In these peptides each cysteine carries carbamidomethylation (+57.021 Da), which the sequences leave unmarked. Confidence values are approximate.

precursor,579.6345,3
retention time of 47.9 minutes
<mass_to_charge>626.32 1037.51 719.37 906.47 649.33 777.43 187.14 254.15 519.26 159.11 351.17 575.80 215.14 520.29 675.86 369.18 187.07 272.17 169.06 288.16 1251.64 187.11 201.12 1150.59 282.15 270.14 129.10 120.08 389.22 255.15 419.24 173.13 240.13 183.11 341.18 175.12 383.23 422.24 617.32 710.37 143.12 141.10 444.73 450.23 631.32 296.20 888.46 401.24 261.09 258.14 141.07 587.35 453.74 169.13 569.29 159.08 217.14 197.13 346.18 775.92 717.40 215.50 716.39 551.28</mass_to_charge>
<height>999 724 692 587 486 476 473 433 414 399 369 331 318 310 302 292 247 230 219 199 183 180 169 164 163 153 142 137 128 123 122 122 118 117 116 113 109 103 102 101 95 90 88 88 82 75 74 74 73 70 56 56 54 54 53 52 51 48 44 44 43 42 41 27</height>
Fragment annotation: 175.12: y1+, 272.17: y2+, 419.24: y3+, 520.29: y4+, 649.33: y5+, 777.43: y6+, 389.22: y6++, 906.47: y7+, 453.74: y7++, 1037.51: y8+, 519.26: y8++, 1150.59: y9+, 575.80: y9++, 1251.64: y10+, 626.32: y10++, 675.86: y11++, 719.37: y12++, 775.92: y13++, 187.07: b2+, 255.15: y2-NH3+, 631.32: y5-H2O+, 888.46: y7-H2O+, 444.73: y7-H2O++, 617.32: y10-H2O++, 710.37: y12-H2O++, 169.06: b2-H2O+, 282.15: b3-H2O+, 369.18: b4-H2O+, 569.29: b6-H2O+, 159.08: a2+, 159.11: int SV-CO, 173.13: int IS-CO, 183.11: int IS-H2O, 187.11: int SV, 187.14: int TL-CO, 197.13: int TL-H2O, 201.12: int IS, 215.14: int TL, 240.13: int EK-H2O, 258.14: int EK, 261.09: int ME, 270.14: int SVT-H2O, 288.16: int SVT, 346.18: int TLM, 401.24: int ISVT, 120.08: Imm-F
Assignment: EGISVTLMEKETFPR
Reliability: secure
Calculated monoisotopic mass: 1735.8815 Da
Intensity explained: 84%
Source protein: Halogenase (FRAAL4634, Q0RGW0)
Location: 26-40
Organism: Frankia alni

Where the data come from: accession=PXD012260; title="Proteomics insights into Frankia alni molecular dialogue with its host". Organism(s): Frankia alni ACN14a. Sample conditions: strain: ACN14a. Enzyme: trypsin. Data acquired on Q Exactive.